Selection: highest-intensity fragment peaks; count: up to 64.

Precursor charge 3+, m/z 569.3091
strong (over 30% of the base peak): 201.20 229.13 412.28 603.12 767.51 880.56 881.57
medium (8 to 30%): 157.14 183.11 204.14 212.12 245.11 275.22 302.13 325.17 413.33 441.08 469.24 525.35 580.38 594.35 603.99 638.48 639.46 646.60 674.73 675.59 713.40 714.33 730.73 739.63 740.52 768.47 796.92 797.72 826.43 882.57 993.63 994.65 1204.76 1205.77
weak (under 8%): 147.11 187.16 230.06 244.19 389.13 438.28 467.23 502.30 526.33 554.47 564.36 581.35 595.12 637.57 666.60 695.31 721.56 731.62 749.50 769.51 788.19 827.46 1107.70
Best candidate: LDEGSPNIIELIHAGK
P(correct): 0.99
Competing matches: nothing close
Modifications: none; Formula: C75H124N20O25; Calculated mass: 1704.9046 Da; Precursor error: +0.5 ppm; Matched intensity: 69%; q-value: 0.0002; From protein: Carbamoyl phosphate synthase large chain (carB, B8I773); Protein positions: 991-1006; Taxon: Ruminiclostridium cellulolyticum; Measured neutral mass: 1704.905 Da; Order not shown by the fragments: none
Peak annotations: y1+ = 147.11 | y2-NH3+ = 187.16 | a2+ = 201.20 | y2+ = 204.14 | b2+ = 229.13 | y3+ = 275.22 | y4+ = 412.28 | y4+ 13C = 413.33 | y8++ = 441.08 | b5+ = 502.30 | y5+ = 525.35 | y5+ 13C = 526.33 | y10++ = 554.47 | y11++ = 603.12 | y12-H2O++ = 637.57 | y6+ = 638.48 | y6+ 13C = 639.46 | y12++ = 646.60 | y13++ = 674.73 | b7-H2O+ = 695.31 | b7+ = 713.40 | b7+ 13C = 714.33 | y14++ = 739.63 | y7-H2O+ = 749.50 | y7+ = 767.51 | y7+ 13C = 768.47 | y15++ = 796.92 | b8+ = 826.43 | b8+ 13C = 827.46 | y8+ = 880.56 | y8+ 13C = 881.57 | y9+ = 993.63 | y9+ 13C = 994.65 | y10+ = 1107.70 | y11+ = 1204.76 | y11+ 13C = 1205.77

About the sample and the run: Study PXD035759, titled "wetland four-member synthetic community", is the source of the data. Sample conditions: organism: Ruminiclostridium cellulolyticum + Desulfovibrio vulgaris + Methanospirillum hungatei + Methanosaeta concilii; strain: H10 + Hildenborough + JF-1 + GP6; material: cells (quad-culture cell pellet); medium: modified VM medium with 10 g/L cellulose. Digestion protease: trypsin. The spectra come from LTQ Orbitrap Elite, and fragmentation was by HCD. MS2 resolution: low (0.5 m/z tolerance).